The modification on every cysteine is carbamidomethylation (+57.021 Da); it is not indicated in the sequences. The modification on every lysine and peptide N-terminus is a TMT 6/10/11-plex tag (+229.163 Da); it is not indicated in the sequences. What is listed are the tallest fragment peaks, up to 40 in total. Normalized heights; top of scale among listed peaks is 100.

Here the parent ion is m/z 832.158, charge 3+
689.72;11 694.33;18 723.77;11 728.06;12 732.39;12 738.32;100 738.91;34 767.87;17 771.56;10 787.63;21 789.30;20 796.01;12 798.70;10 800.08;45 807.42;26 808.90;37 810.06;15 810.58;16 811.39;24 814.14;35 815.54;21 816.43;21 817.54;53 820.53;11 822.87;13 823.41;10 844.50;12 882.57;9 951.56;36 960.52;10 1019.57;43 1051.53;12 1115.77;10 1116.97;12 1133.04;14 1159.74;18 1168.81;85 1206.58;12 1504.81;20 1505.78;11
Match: YTVTLPDGTKVEELNK
Confidence: firm, 99%
Modifications: only the fixed ones | Elemental formula: C104[13C]12H191N22[15N]3O34 | Calculated mass: 2493.4299 Da | Intensity explained: 37% | Bonds covered: 8 of 15 | Protein's organism: Escherichia coli | Residues whose order the peaks leave open: Y1-V3, G8-K10, E13-K16
Peaks accounted for:
689.72;11[?] 694.33;18[b4] 723.77;11[?] 728.06;12[?] 732.39;12[y4] 738.32;100[y9²⁺] 738.91;34[?] 767.87;17[b10²⁺] 771.56;10[?] 787.63;21[?] 789.30;20[?] 796.01;12[y10²⁺] 798.70;10[?] 800.08;45[?] 807.42;26[b5] 808.90;37[?] 810.06;15[?] 810.58;16[?] 811.39;24[?] 814.14;35[?] 815.54;21[?] 816.43;21[?] 817.54;53[b11²⁺] 820.53;11[?] 822.87;13[?] 823.41;10[?] 844.50;12[y11²⁺ or y5-NH3] 882.57;9[?] 951.56;36[y13²⁺] 960.52;10[y6] 1019.57;43[b7] 1051.53;12[?] 1115.77;10[?] 1116.97;12[?] 1133.04;14[?] 1159.74;18[?] 1168.81;85[?] 1206.58;12[?] 1504.81;20[?] 1505.78;11[?]

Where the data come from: The sample is from Escherichia coli. Recorded for this sample: strain: DH5-alpha; material: cell lysate digest; medium: LB broth. Protease used: trypsin. Run on Orbitrap Fusion, fragmented with CID. Fragments were measured at unit resolution, so match them within 0.5 m/z.